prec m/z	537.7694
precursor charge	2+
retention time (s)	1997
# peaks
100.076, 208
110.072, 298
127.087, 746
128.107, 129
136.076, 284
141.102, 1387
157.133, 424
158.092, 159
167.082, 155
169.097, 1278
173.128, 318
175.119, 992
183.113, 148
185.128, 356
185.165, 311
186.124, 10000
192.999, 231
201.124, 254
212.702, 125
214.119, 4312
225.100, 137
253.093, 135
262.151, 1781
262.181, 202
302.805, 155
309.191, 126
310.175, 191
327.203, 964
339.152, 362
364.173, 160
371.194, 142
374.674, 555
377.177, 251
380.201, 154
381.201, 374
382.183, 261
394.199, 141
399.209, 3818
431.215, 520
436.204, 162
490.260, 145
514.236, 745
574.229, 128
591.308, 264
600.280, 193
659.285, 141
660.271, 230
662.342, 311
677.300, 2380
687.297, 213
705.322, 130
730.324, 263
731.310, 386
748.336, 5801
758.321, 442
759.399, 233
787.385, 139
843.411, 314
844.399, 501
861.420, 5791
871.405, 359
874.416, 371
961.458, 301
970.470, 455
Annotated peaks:
| m/z | ion |
|---|---|
| 110.072 | imm. H |
| 136.076 | imm. Y |
| 157.133 | IA-CO internal |
| 158.092 | y1-NH3+ |
| 175.119 | y1+ |
| 185.128 | IA internal |
| 186.124 | a2+ |
| 214.119 | b2+ |
| 225.100 | HS internal |
| 253.093 | DH internal |
| 262.151 | y2+ |
| 309.191 | b3-H2O+ |
| 310.175 | b3-NH3+ |
| 327.203 | b3+ |
| 339.152 | y5++ |
| 374.674 | y6++ |
| 381.201 | y3-H2O+ |
| 382.183 | y3-NH3+ |
| 399.209 | y3+ |
| 431.215 | y7++ |
| 514.236 | y4+ |
| 659.285 | y5-H2O+ |
| 660.271 | y5-NH3+ |
| 677.300 | y5+ |
| 730.324 | y6-H2O+ |
| 731.310 | y6-NH3+ |
| 748.336 | y6+ |
| 843.411 | y7-H2O+ |
| 844.399 | y7-NH3+ |
| 861.420 | y7+ |
Peptide candidates:
1) NVIAYDHSR 99%
Mods: none; Formula: C46H71N15O15; Monoisotopic mass: 1073.5254 Da; Mass error: -1.1 ppm; Share of listed intensity explained: 80%; Bond coverage: 7 of 8; Observed mass: 1073.524 Da; Specificity: one end was not made by the enzyme

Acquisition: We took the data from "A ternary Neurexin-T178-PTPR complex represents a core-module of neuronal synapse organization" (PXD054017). Species in the dataset: Mus musculus and Rattus norvegicus. Enzymatic digestion was performed using trypsin.